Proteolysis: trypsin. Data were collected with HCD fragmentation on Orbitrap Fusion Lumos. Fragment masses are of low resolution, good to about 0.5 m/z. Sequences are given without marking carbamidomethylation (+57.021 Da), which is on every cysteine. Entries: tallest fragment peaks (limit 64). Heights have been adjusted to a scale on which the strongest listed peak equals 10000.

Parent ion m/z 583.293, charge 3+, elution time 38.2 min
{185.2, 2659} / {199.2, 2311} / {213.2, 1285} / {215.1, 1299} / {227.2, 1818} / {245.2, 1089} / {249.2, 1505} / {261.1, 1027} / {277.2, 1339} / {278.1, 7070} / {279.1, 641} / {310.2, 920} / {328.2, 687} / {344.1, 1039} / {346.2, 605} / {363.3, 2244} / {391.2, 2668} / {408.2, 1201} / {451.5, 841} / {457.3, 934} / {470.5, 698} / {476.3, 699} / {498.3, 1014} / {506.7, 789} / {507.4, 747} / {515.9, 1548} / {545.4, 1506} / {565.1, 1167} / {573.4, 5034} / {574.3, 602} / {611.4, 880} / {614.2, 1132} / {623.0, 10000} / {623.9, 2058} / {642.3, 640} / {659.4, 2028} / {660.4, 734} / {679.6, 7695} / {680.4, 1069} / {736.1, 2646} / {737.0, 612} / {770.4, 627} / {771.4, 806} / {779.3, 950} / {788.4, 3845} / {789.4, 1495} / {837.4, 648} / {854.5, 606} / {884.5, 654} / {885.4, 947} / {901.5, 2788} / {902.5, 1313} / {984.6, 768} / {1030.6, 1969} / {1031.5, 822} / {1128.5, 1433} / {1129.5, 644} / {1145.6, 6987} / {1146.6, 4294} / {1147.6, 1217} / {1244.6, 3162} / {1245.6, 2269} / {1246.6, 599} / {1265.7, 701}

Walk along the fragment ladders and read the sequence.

The precursor's neutral mass is 1746.857 Da, given m/z 583.293 and charge 3+.

y ladder as read from the C-terminus, with water plus a proton (19.018) as the base:
y2 261.1: +242.1 = a mass that would fit E + L/I, or K/Q + N
y3 408.2: +147.1 = F
y4 545.4: +137.2 = H
y5 659.4: +114.0 = N
y6 788.4: +129.0 = E
y7 901.5: +113.1 = L/I
y8 1030.6: +129.1 = E
y9 1145.6: +115.0 = D
y10 1244.6: +99.0 = V
From the last y ion up to MH+: 503.3 = unidentified residues

b ions read from the N-terminal end; the starting point is a proton (1.007):
b(n) 278.1: +277.1 = a mass that would fit N + Y
b(n) 391.2: +113.1 = L/I

The complement of y 1244.6 lies 113.1 from b 391.2: L/I

These steps get as far as (277.1 Da)LLVDELENHF(242.1 Da), leaving the gaps open. I and L are not distinguished.

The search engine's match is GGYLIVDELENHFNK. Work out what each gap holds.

GGY accounts for the 277.1 gap (calc. 277.106).
NK accounts for the 242.1 gap (calc. 242.138).
Whole peptide: calculated 1746.858 Da, measured 1746.857.

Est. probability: 0.99
Fragment annotation: 623.0: y10(2+), 679.6: y11(2+), 278.1: b3, 1145.6: y9, 573.4: y9(2+), 1146.6: y9 isotope, 788.4: y6, 1244.6: y10, 901.5: y7, 391.2: b4, 736.1: y12(2+), 1245.6: y10 isotope, 363.3: a4, 659.4: y5, 1030.6: y8, 515.9: y8(2+), 545.4: y4, 789.4: y6 isotope, 1128.5: y9-17, 902.5: y7 isotope, 408.2: y3, 261.1: y2, 451.5: y7(2+), 1031.5: y8 isotope, 771.4: y6-17, 506.7: y8-18(2+), 660.4: y5 isotope, 476.3: a5, 884.5: y7-17, 1129.5: y9-17 isotope, 642.3: y5-17, 770.4: y6-18